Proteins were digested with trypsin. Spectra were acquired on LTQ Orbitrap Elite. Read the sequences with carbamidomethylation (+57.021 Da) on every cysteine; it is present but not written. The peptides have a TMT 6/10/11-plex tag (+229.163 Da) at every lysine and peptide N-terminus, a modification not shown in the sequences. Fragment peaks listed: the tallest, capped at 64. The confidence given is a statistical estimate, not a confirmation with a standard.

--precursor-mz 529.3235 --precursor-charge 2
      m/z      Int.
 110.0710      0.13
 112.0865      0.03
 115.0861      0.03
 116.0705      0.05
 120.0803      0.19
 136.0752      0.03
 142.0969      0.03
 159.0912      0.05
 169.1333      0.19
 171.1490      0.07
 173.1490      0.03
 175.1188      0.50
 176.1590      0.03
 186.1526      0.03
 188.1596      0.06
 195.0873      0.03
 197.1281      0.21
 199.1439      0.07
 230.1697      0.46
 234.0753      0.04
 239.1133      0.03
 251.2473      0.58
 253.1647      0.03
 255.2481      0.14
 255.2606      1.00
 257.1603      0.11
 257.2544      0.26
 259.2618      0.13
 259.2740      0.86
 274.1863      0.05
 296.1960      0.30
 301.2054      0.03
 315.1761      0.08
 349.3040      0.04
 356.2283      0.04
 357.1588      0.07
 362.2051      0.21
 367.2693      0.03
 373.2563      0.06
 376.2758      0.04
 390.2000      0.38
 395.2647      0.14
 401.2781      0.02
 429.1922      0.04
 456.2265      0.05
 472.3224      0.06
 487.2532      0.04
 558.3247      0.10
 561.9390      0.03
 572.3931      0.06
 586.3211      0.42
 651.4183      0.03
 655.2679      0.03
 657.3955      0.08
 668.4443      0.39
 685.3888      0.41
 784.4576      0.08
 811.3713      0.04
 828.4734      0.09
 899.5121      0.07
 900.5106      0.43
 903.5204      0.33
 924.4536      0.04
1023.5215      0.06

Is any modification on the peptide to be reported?
No modifications to list.

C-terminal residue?
Arginine [R].

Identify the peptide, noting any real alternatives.
CPVVVVR
Reliability: secure

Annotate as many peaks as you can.
  112.09 immonium R-NH3
  175.12 y1
  230.17 cleaved tag
  257.16 y2-NH3
  274.19 y2
  296.20 PVV internal
  356.23 y3-NH3
  362.21 a1
  373.26 y3
  390.20 b1
  395.26 PVVV internal
  472.32 y4
  487.25 b2
  558.32 a3
  586.32 b3
  651.42 y6-NH3
  657.40 a4
  668.44 y6
  685.39 b4
  784.46 b5

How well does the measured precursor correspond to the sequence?
Compared with the calculated m/z (529.3231), the error amounts to +0.7 ppm.